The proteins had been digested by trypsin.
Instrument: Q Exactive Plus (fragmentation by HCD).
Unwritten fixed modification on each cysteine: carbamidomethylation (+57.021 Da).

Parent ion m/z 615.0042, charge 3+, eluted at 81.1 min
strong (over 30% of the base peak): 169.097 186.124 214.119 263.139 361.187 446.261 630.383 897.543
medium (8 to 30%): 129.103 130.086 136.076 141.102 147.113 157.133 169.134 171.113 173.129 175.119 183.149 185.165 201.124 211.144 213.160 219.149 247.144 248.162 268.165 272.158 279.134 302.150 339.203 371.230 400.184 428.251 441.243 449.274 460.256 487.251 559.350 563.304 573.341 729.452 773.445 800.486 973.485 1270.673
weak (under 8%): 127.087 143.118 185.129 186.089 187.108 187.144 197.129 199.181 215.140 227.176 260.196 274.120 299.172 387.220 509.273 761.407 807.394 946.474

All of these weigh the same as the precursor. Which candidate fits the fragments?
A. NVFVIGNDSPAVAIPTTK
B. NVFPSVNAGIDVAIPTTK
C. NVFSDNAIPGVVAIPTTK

A, which is NVFVIGNDSPAVAIPTTK. Count the b and y ions that match: 14 for A, 8 for B and 8 for C.

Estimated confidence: 0.99
Peak identities:
mz,ion
147.113,y1
248.162,y2
446.261,y4
559.350,y5
630.383,y6
729.452,y7
800.486,y8
897.543,y9
449.274,y9++
1270.673,y13
214.119,b2
361.187,b3
460.256,b4
573.341,b5
129.103,y1-H2O
130.086,y1-NH3
428.251,y4-H2O
186.124,a2
141.102,PA-CO internal
143.118,IG-CO internal
157.133,AI-CO internal
169.097,PA internal
171.113,IG internal
183.149,IP-CO internal
185.129,AI internal
185.165,VI-CO internal
211.144,IP internal
213.160,VI internal
219.149,VF-CO internal
247.144,VF internal
268.165,PAV internal
339.203,PAVA internal
400.184,IGND internal